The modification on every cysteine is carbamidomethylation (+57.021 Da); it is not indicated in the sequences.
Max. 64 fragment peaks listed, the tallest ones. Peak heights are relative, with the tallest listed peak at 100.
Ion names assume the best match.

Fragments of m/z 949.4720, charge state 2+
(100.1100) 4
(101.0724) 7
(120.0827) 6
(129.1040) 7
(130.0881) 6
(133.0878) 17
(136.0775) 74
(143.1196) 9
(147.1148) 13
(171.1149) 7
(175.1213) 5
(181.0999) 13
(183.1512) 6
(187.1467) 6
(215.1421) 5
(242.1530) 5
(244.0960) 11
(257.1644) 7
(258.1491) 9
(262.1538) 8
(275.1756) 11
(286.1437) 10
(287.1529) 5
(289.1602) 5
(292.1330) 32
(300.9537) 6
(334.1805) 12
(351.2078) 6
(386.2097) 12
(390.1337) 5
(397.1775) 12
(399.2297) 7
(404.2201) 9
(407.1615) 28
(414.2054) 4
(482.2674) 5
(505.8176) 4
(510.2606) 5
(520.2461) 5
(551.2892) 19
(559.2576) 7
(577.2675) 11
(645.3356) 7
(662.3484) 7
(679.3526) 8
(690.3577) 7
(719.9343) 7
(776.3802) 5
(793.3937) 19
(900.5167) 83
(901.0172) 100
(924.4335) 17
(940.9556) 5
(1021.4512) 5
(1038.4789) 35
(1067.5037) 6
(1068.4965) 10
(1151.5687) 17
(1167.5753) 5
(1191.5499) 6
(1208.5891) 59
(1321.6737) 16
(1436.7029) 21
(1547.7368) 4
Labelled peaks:
147.1148 y1
275.1756 y2
404.2201 y3
551.2892 y4
679.3526 y5
793.3937 y6
924.4335 y7
1038.4789 y8
1151.5687 y9
1208.5891 y10
1321.6737 y11
1436.7029 y12
171.1149 b2
334.1805 b3
577.2675 b5
690.3577 b6
129.1040 y1-H2O
130.0881 y1-NH3
257.1644 y2-H2O
258.1491 y2-NH3
386.2097 y3-H2O
1021.4512 y8-NH3
1547.7368 y13-NH3
559.2576 b5-H2O
143.1196 a2
940.9556 p-NH3²⁺
244.0960 int QD
286.1437 int DLG
292.1330 int YQ
399.2297 int DLGL
407.1615 int YQD
414.2054 int QDLG
520.2461 int LYQD
101.0724 Imm-Q
120.0827 Imm-F
136.0775 Imm-Y
Top candidate: GLYQDLGLNMNQFEQK, 0.99
Precursor error: +13.4 ppm; Matched intensity: 60%; Bond coverage: 14 of 15; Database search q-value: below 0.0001; Precursor neutral mass: 1896.929 Da; Order taken from the database: G1-L2

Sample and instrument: Sample conditions: material: bacterial cells; medium: meat simulation medium; time: exponential growth phase. Proteolysis was carried out with trypsin. The fragmentation method was HCD, and the measurements were made on Q Exactive HF-X.